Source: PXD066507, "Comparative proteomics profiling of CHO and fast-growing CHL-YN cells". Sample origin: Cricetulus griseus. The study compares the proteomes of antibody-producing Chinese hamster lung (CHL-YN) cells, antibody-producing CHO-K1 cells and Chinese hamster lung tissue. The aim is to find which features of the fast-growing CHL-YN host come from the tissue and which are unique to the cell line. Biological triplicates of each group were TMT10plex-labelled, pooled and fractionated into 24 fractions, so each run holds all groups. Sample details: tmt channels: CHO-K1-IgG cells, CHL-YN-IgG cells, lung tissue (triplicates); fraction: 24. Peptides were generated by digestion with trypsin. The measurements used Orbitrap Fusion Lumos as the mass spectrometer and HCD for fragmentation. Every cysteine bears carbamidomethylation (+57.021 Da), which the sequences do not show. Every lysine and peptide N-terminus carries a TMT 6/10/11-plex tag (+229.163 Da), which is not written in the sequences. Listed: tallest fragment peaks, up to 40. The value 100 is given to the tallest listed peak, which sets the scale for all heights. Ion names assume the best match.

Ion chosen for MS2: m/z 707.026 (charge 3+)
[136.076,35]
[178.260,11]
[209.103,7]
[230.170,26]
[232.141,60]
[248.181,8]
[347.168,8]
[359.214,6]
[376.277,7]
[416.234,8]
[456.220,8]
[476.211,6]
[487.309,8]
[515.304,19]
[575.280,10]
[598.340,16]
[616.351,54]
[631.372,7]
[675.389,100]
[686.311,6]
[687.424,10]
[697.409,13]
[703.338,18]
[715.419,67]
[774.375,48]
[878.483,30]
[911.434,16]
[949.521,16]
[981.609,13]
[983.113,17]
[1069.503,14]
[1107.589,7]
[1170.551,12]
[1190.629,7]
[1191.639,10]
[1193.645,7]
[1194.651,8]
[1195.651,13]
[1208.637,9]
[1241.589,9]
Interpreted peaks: y2+ +GR at 232.141 | y3+ +D at 347.168 | y4+ +E at 476.211 | y5+ +V at 575.280 | y6+ +Q at 703.338 | y7+ +A at 774.375 | y8+ +H at 911.434 | y8++ at 456.220 | y10+ +GT at 1069.503 | y11+ +T at 1170.551 | y12+ +A at 1241.589 | b1+ +E at 359.214 | b2+ +G at 416.234 | b3+ +V at 515.304 | b4+ +T at 616.351 | b5+ +V at 715.419 | b6+ +Y at 878.483 | b7+ +A at 949.521 | b9+ +TG at 1107.589 | b10+ +T at 1208.637 | y6-NH3+ at 686.311 | b4-H2O+ at 598.340 | b5-H2O+ at 697.409 | b10-H2O+ at 1190.629 | a3+ at 487.309 | a5+ at 687.424 | internal HA at 209.103 | imm. Y at 136.076 | whole tag at 230.170 | b10-H2O+ iso1 at 1191.639
Call: EGVTVYATGTHAQVEDGR (confidence 0.99)
PTMs: only the fixed ones
Molecular formula: C87[13C]4H144N25[15N]O32
Bonds covered: 16 of 17
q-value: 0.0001
Neutral mass: 2118.056 Da